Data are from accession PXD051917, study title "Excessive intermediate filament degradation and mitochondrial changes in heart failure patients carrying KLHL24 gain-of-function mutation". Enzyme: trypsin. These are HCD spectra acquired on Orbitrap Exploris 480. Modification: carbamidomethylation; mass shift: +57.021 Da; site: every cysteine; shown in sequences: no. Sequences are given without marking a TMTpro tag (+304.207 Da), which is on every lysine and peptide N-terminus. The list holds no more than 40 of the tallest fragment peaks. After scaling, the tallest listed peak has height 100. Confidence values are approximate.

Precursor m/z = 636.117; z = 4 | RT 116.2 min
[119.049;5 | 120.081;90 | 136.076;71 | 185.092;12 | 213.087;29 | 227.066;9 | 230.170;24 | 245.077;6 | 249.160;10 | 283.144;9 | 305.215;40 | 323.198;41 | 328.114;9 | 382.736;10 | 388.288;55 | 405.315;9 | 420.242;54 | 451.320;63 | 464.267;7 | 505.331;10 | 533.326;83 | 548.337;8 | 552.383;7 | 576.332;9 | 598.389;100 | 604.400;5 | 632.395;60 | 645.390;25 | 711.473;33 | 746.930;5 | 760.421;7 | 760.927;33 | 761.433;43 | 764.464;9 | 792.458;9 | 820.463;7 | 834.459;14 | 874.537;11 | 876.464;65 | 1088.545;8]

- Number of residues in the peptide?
  13 residues long.

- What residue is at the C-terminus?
  Lysine [K].

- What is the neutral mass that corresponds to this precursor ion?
  Neutral mass: 2540.439 Da; formula: (m/z − 1.00728) × 4.

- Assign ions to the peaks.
  m/z 451.320: y1
m/z 598.389: y2
m/z 711.473: y3
m/z 874.537: y4
m/z 420.242: b1
m/z 533.326: b2
m/z 632.395: b3
m/z 761.433: b4
m/z 876.464: b5
m/z 1088.545: b7
m/z 760.927: b8++
m/z 834.459: b9++
m/z 505.331: a2
m/z 604.400: a3
m/z 185.092: int(DP-CO)
m/z 213.087: int(DP)
m/z 227.066: int(ED-H2O)
m/z 245.077: int(ED)
m/z 328.114: int(DPD)
m/z 548.337: int(DK)
m/z 645.390: int(PDK)
m/z 760.421: int(DPDK)
m/z 792.458: int(PDKF)
m/z 120.081: immonium F
m/z 136.076: immonium Y
m/z 305.215: cleaved tag

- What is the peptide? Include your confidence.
  DIVEDPDKFYIFK
Match confidence: very high

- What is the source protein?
  Sarcalumenin (SRL, Q86TD4), residues 370 to 382.

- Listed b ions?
  b1, b2, b3, b4, b5, b7, b8 and b9.

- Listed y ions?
  y1, y2, y3 and y4.

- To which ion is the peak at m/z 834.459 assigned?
  m/z 834.459 is identified as b9++, representing the first 9 residues (DIVEDPDKF), charge 2+.